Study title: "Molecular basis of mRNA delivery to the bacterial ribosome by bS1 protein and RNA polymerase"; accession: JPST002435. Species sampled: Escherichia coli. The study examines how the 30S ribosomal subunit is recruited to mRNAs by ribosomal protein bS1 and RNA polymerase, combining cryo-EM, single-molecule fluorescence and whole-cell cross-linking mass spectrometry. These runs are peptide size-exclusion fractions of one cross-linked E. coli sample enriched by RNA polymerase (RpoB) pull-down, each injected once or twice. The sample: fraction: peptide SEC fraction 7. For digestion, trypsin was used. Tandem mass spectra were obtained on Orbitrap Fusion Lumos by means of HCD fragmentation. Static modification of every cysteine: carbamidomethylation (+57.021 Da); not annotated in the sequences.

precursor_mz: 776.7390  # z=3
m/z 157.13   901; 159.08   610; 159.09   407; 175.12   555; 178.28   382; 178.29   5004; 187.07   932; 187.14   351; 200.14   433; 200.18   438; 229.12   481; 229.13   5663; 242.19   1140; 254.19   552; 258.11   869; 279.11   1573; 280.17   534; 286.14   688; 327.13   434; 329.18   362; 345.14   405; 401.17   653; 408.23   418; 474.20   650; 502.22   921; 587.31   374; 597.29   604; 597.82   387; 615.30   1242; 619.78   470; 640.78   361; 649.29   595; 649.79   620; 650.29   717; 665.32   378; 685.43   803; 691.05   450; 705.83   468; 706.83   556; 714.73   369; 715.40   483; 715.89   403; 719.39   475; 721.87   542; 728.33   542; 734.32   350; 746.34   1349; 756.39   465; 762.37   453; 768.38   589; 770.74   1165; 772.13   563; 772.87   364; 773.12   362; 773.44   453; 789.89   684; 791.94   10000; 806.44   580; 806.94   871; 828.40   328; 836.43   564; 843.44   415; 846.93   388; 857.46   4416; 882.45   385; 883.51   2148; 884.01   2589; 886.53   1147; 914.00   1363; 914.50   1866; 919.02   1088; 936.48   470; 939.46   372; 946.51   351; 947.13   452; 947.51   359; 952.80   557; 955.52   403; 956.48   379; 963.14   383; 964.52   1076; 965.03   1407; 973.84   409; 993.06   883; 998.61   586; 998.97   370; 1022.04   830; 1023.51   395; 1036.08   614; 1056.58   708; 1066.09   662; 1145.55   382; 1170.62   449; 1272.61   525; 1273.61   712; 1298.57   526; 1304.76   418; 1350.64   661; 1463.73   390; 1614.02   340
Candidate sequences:
#1 GDLDTLMPQDMINAKPISAAVK	probable
Mods: none
Calculated monoisotopic mass: 2327.1865 Da
Share of listed intensity explained: 36%
Backbone bonds with an ion: 8 of 21
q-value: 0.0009
Protein's organism: Escherichia coli
Measured neutral mass: 2327.195 Da
Order not shown by the fragments: G1-D2, P8-I12, N13-K15, P16-K22
Labelled peaks: {"791.94": "y15++", "857.46": "y16++", "914.50": "y17++ isotope", "965.03": "y18++ isotope", "914.00": "y17++", "746.34": "b7", "615.30": "b6", "770.74": "parent-H2O+++", "964.52": "y18++", "502.22": "b5", "1022.04": "y19++", "685.43": "y7", "286.14": "b3", "401.17": "b4", "474.20": "int. DMIN", "597.29": "b6-H2O", "998.61": "y10", "728.33": "b7-H2O", "719.39": "y20+++", "955.52": "y18-H2O++", "587.31": "a6", "329.18": "int. SAAV"}